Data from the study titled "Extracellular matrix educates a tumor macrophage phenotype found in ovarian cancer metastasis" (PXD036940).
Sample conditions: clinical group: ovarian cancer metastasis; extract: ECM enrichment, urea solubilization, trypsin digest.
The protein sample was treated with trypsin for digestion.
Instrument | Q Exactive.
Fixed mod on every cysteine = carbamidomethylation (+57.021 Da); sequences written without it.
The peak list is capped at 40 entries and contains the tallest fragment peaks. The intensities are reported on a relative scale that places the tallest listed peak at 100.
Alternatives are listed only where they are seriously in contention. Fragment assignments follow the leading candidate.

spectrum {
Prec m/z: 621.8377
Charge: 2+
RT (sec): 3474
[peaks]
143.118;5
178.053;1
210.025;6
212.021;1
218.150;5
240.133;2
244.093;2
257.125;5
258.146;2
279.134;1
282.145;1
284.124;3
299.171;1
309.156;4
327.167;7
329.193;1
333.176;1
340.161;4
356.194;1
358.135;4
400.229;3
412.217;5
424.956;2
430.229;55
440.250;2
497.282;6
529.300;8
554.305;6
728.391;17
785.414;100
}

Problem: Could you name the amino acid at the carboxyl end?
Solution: Lysine, written K.

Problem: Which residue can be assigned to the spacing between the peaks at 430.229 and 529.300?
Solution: Delta = 99.071; match: valine (V) (residue mass 99.068).

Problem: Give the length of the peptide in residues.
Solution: A total of 13 residues.

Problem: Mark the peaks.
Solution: 143.118 is a2 | 218.150 is y2 | 240.133 is b3-H2O | 257.125 is int GAQ | 258.146 is b3 | 284.124 is int PDA | 299.171 is int AQV | 327.167 is b4-H2O | 333.176 is y3 | 356.194 is int GAQV | 412.217 is y4-H2O | 430.229 is y4 | 440.250 is b5-H2O | 529.300 is y5 | 728.391 is y7 | 785.414 is y8

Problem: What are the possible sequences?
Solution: GLSSLGAQVPDAK
Confidence: near certain

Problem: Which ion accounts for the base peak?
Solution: It is y8 at m/z 785.414: the last 8 residues (GAQVPDAK), charge 1+.

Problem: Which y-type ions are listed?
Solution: y2, y3, y4, y5, y7 and y8.

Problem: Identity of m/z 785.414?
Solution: m/z 785.414 represents y8, namely the last 8 residues (GAQVPDAK), charge 1+.